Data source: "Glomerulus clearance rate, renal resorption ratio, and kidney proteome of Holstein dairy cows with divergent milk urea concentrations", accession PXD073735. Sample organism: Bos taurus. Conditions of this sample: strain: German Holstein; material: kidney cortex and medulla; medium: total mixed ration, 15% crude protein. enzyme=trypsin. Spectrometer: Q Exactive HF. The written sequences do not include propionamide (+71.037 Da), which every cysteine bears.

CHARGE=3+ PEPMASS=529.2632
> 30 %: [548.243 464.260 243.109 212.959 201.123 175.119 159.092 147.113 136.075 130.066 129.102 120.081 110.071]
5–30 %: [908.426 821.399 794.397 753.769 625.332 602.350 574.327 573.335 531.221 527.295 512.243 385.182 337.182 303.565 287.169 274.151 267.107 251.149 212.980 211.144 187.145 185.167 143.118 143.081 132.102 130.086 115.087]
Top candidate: AANQYINWLHENL - 99%
Modified residues: none
Formula: C72H104N20O21
Explained intensity: 37%
Backbone bonds with an ion: 6 of 12
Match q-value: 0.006
Source protein: Arylacetamide deacetylase (AADAC, Q0P5B7)
Residues: 387-399
Observed mass: 1584.768 Da
Residues whose order the peaks leave open: N3-Q4, I6-W8, H10-N12
Assigned peaks: 136.075 -> imm(Y); 110.071 -> imm(H); 159.092 -> imm(W); 548.243 -> b5; 115.087 -> a2; 908.426 -> y7-NH3; 625.332 -> y5; 385.182 -> b4; 531.221 -> b5-NH3; 132.102 -> y1; 512.243 -> y4; 527.295 -> INWL internal; 143.081 -> b2